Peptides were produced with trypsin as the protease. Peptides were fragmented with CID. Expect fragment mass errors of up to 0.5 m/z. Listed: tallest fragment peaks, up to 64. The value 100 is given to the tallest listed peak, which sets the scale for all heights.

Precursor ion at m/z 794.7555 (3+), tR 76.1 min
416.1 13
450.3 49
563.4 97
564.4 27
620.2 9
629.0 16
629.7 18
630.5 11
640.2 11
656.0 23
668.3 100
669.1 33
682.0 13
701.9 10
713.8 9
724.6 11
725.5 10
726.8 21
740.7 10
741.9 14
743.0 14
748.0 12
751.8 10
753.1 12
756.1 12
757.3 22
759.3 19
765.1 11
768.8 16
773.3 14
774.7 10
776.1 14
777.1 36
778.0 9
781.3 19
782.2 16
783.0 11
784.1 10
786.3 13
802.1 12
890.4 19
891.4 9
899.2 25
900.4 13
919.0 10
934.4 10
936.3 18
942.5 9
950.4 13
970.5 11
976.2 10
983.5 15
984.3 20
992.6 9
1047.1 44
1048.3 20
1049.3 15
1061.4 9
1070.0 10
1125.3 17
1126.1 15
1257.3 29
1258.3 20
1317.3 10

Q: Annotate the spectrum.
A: 416.1 (y4), 802.1 (y7 +C(cam)II), 899.2 (y8 +P), 450.3 (y8++), 1125.3 (y10 +PE), 563.4 (y10++), 668.3 (y12++ +PL), 724.6 (y13++ +L), 781.3 (y14++ +L), 1070.0 (y19++), 1047.1 (b9), 1257.3 (b11 +PL), 629.0 (b11++), 701.9 (b6-H2O), 620.2 (b11-H2O++ or y11++), 1048.3 (b9 13C), 1126.1 (y10 13C), 1258.3 (b11 13C)

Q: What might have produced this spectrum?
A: DQPELHTLLPLPEPC(cam)IIPGSR (prob. 0.99)

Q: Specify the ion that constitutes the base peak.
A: What appears at m/z 668.3 is y12++, namely the last 12 residues (PLPEPCIIPGSR), charge 2+.